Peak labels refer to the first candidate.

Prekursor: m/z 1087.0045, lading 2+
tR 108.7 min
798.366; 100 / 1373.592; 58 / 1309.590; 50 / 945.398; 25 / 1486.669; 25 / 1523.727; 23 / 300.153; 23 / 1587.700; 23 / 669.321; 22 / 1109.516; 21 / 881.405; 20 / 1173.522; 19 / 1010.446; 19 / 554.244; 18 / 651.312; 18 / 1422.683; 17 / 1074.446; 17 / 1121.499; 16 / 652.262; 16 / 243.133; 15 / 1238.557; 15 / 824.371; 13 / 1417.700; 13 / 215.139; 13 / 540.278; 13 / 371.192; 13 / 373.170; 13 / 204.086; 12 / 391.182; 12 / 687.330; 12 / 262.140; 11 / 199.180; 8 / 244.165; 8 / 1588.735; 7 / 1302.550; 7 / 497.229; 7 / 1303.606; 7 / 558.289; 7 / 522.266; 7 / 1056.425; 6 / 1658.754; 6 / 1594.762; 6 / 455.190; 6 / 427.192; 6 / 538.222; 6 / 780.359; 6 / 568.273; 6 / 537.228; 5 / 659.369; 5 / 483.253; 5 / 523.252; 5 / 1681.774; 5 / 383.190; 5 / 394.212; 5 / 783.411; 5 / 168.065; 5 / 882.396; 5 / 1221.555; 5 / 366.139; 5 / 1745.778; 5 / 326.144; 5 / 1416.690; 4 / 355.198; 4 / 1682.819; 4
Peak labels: 215.139 = a2; 243.133 = b2; 262.140 = y2; 300.153 = b3; 371.192 = b4; 373.170 = y3-H2O; 391.182 = y3; 497.229 = b6-H2O; 554.244 = y4; 568.273 = b7-H2O; 652.262 = PFYED internal; 669.321 = b8-H2O; 687.330 = b8; 780.359 = y6-H2O; 798.366 = y6; 881.405 = y7-CH4SO; 945.398 = y7; 1010.446 = y8-CH4SO; 1056.425 = y8-H2O; 1074.446 = y8; 1109.516 = y9-CH4SO; 1173.522 = y9; 1238.557 = y10-CH4SO; 1302.550 = y10; 1309.590 = y11-CH4SO; 1373.592 = y11; 1422.683 = y12-CH4SO; 1486.669 = y12; 1523.727 = y13-CH4SO; 1587.700 = y13; 1594.762 = y14-CH4SO; 1658.754 = y14; 1745.778 = y15
Best match: LEGAGSATIAEVEM[Oxidation]PFYEDK 99%
Modified residues: oxidation on M14 | Molecular formula: C95H145N21O35S | Calculated mass: 2171.9933 Da | Mass error: +0.5 ppm | Share of listed intensity explained: 74% | Bond coverage: 16 of 19 | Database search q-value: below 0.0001 | Taxon: Mus musculus

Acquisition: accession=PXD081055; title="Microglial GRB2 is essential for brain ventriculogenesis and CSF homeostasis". The sample was obtained from Mus musculus. Sample conditions: material: whole brain; genotype: microglia-specific Grb2 knockout (Cx3cr1-Cre Grb2 fl/fl); health: hydrocephalus. The proteins underwent trypsin digestion. Tandem mass spectra were obtained on Q Exactive Plus by means of HCD fragmentation.